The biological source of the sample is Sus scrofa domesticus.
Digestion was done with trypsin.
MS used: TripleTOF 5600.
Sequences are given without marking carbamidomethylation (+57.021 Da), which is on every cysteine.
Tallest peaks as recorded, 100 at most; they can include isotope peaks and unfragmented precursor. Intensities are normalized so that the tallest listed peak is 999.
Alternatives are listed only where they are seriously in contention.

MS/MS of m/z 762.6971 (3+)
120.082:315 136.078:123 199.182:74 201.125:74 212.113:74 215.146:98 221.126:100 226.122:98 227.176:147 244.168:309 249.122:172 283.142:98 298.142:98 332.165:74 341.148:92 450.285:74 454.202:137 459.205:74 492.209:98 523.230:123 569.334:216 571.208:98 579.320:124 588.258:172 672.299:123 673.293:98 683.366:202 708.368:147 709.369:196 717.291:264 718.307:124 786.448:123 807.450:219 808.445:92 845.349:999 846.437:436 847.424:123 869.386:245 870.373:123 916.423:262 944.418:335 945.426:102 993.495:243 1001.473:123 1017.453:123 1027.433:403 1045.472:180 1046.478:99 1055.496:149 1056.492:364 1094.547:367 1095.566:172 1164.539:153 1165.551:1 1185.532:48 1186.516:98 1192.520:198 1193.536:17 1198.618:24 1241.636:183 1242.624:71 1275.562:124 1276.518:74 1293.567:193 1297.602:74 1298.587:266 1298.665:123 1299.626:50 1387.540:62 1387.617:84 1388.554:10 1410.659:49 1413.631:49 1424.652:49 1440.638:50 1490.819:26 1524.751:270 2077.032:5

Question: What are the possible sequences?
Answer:
* [Acetyl]-MEREEQVTFTFYNPEVPK 0.99

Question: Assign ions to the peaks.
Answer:
* 244.168 = y2
* 569.334 = y5
* 683.366 = y6
* 846.437 = y7
* 993.495 = y8
* 1094.547 = y9
* 1241.636 = y10
* 459.205 = b3
* 717.291 = b5
* 845.349 = b6
* 944.418 = b7
* 1045.472 = b8
* 523.230 = b8(2+)
* 1192.520 = b9
* 1293.567 = b10
* 1440.638 = b11
* 571.208 = b4-NH3
* 1027.433 = b8-H2O
* 588.258 = b9-NH3(2+)
* 1275.562 = b10-H2O
* 916.423 = a7
* 1164.539 = a9
* 201.125 = int VT
* 249.122 = int TF
* 341.148 = int NPE
* 120.082 = imm. F
* 136.078 = imm. Y
* 945.426 = b7 13C
* 1046.478 = b8 13C
* 1165.551 = a9 13C